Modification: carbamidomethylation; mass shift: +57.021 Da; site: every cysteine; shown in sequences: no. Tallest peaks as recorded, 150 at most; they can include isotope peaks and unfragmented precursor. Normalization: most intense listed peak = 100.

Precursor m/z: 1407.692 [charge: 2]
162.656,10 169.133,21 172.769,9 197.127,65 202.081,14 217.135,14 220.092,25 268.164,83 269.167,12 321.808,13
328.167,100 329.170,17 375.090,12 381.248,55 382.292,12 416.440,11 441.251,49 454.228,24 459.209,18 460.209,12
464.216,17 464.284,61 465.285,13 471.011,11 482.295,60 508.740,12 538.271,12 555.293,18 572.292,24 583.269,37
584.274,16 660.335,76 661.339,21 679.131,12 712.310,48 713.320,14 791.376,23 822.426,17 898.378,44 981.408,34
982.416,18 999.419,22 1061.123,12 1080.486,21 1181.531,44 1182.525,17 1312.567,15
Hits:
1) (+26)-AGILTPADGLEEGETVTMLVMPVMLNS - 40%
Precursor neutral mass: 2813.369 Da
Peak assignments: 328.167 is internal VMP, 268.164 is b3, 660.335 is y6, 464.284 is b5-18, 482.295 is b5, 381.248 is b4, 441.251 is internal LVMP, 583.269 is internal PADGLE, 220.092 is y2, 454.228 is internal PADGL, 791.376 is y7, 661.339 is y6 M+1, 459.209 is internal MPVM, 555.293 is internal PVMLN, 464.216 is y4, 329.170 is internal VMP M+1, 822.426 is b9, 584.274 is internal PADGLE M+1, 202.081 is y2-18, 465.285 is b5-18 M+1, 269.167 is b3 M+1, 460.209 is internal MPVM M+1

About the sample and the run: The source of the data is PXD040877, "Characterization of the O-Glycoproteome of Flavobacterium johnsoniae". Source species: Flavobacterium johnsoniae UW101. Sample details: strain: UW101; material: soluble fraction; extract: SDS-PAGE gel bands, trypsin digest. Proteolysis was carried out with trypsin. Recorded on Orbitrap Fusion Lumos.